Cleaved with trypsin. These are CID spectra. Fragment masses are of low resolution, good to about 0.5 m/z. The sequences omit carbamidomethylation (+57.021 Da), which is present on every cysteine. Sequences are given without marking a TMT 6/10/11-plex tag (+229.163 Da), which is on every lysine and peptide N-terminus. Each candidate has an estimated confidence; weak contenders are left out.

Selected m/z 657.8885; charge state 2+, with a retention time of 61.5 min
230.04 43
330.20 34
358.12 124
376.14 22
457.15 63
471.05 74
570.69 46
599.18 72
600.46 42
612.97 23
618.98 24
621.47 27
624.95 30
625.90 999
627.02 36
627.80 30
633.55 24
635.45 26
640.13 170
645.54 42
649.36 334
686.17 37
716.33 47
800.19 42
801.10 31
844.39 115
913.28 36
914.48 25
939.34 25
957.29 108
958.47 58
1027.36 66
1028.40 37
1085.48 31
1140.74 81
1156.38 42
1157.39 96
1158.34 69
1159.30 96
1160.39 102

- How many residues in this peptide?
  Number of residues: 9.

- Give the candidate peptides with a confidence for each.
  QIQSNLNIR
Assignment confidence: high

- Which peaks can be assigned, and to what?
  716.33 y6+; 844.39 y7+ +Q; 957.29 y8+ +I; 358.12 b1+ +Q; 471.05 b2+ +I; 599.18 b3+ +Q; 686.17 b4+ +S; 800.19 b5+ +N; 913.28 b6+ +L; 1027.36 b7+ +N; 1140.74 b8+ +I; 939.34 y8-H2O+; 330.20 a1+; 914.48 b6+ iso1; 958.47 y8+ iso1; 1028.40 b7+ iso1

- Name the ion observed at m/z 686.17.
  m/z 686.17 is due to b4+, that is, the first 4 residues (QIQS), charge 1+.

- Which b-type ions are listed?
  b1, b2, b3, b4, b5, b6, b7 and b8.

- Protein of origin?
  Lymphocyte antigen 86 (Ly86, O88188, Mus musculus), residues 61 to 69.

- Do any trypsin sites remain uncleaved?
  No site was missed.